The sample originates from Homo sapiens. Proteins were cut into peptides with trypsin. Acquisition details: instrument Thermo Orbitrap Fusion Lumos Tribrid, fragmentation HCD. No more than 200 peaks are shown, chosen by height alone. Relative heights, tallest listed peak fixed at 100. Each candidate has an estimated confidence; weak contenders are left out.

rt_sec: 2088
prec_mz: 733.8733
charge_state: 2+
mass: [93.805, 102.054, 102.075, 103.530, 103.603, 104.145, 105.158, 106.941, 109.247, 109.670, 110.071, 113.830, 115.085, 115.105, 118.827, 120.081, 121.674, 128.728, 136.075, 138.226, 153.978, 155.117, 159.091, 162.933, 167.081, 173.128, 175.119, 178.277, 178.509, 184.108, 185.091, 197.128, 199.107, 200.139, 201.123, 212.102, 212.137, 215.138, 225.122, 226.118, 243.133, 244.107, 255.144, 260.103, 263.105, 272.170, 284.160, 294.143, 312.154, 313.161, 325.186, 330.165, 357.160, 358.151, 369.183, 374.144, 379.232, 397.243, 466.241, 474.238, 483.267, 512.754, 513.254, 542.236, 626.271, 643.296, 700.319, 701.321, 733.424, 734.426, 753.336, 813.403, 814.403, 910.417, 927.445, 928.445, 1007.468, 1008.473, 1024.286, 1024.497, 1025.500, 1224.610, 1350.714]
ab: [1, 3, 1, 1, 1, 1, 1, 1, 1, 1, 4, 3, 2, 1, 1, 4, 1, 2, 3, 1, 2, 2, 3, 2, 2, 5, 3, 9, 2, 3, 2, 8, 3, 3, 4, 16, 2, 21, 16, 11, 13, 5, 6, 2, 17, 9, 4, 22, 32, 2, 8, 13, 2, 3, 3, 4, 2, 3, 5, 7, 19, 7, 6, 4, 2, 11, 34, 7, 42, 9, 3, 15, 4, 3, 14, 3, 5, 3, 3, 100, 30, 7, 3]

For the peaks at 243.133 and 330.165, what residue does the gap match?
The interval measures 87.032 and matches serine (S), residue mass 87.032.

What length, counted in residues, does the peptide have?
Number of residues: 13.

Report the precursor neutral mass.
The expression (m/z − 1.00728) × 2 evaluates to 1465.732 Da.

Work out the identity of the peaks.
a1 at 102.054 | LS-28 internal at 173.128 | y1 at 175.119 | PN-28 internal at 184.108 | LS internal at 201.123 | PN internal at 212.102 | a2 at 215.138 | b2-18 at 225.122 | b2 at 243.133 | y2-17 at 255.144 | y2 at 272.170 | b3-18 at 312.154 | LPN internal at 325.186 | b3 at 330.165 | y3-17 at 369.183 | y4-17 at 466.241 | y4 at 483.267 | y9^2 at 512.754 | y9^2 13C at 513.254 | PNLGC[+57.0215] internal at 542.236 | y5-17 at 626.271 | y5 at 643.296 | y6 at 700.319 | y6 13C at 701.321 | y7 at 813.403 | y7 13C at 814.403 | y8-17 at 910.417 | y8 at 927.445 | y8 13C at 928.445 | y9-17 at 1007.468 | y9-17 13C at 1008.473 | y9 at 1024.497 | y9 13C at 1025.500 | y11 at 1224.610

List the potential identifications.
ELSLPNLGC[+57.0215]PNPR 0.99

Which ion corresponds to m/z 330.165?
m/z 330.165 is assigned as b3, that is, the first 3 residues (ELS), charge 1+.